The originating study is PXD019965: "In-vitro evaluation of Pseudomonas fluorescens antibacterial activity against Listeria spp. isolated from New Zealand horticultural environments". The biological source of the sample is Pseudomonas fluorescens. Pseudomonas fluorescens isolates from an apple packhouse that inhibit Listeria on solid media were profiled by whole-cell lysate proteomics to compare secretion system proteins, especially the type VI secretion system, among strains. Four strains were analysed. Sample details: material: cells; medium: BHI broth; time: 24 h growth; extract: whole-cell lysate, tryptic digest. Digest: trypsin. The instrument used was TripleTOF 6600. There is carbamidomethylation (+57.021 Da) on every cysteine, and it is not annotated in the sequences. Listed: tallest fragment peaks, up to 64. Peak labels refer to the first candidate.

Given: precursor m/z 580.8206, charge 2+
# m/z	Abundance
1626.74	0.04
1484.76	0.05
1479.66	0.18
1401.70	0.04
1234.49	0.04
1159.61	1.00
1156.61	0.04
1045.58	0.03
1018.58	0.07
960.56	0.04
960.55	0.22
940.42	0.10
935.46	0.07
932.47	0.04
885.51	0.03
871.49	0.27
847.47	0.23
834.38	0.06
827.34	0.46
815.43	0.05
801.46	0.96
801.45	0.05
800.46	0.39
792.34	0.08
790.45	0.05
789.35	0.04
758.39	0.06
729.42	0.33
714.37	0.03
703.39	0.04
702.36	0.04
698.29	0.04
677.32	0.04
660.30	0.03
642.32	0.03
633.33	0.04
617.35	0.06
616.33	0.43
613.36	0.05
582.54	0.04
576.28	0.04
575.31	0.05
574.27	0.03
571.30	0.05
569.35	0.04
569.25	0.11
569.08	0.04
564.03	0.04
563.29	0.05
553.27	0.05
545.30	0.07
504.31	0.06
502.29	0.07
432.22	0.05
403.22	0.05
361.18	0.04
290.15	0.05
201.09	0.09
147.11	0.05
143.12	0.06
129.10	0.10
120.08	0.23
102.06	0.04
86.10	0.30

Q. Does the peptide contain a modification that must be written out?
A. Negative.

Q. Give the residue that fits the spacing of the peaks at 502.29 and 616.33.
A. Peak-to-peak difference 114.04; matches asparagine (N), residue mass 114.04.

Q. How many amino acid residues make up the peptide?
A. Peptide length = 11 residues.

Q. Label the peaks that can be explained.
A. 403.22 is y3, 502.29 is y4, 616.33 is y5, 729.42 is y6, 800.46 is y7, 871.49 is y8, 1018.58 is y9, 290.15 is b3, 361.18 is b4, 432.22 is b5, 545.30 is b6, 642.32 is b7-NH3, 86.10 is L/I immonium, 120.08 is F immonium

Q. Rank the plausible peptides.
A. AAFAALNVEVR (firm)

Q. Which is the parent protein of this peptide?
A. Uncharacterized protein (PS683_00500, A0A5E6MHU8), residues 81 to 91 (shared; other genes: 55).